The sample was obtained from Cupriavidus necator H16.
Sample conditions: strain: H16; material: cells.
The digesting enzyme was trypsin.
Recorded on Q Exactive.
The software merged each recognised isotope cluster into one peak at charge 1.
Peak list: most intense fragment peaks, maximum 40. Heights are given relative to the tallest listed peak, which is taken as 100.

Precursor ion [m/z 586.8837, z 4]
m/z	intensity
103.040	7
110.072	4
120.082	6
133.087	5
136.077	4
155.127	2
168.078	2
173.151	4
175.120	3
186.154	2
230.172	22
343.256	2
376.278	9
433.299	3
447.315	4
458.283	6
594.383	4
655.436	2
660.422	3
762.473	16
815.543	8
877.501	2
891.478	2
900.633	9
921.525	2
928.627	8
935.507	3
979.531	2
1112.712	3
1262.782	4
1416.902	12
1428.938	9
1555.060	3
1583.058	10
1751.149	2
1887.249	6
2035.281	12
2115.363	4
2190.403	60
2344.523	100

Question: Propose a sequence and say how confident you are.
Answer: (tmt)-LDK(tmt)IPSLK(tmt)PAFAK(tmt) (confidence 0.99)

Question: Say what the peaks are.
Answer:
m/z 376.278: y1
m/z 447.315: y2
m/z 594.383: y3
m/z 762.473: y5
m/z 1416.902: y9
m/z 1887.249: y11
m/z 343.256: b1
m/z 458.283: b2
m/z 815.543: b3
m/z 928.627: b4
m/z 1112.712: b6
m/z 1583.058: b8
m/z 1751.149: b10
m/z 900.633: a4
m/z 1555.060: a8
m/z 2344.523: precursor
m/z 655.436: int(K(tmt)IPS)
m/z 120.082: immonium F
m/z 230.172: cleaved tag

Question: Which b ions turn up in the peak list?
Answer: b1, b2, b3, b4, b6, b8 and b10.

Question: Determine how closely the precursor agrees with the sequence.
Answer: Calc. m/z 586.8839, error -0.3 ppm.

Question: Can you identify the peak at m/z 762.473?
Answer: m/z 762.473: y5, the last 5 residues (PAFAK), charge 1+.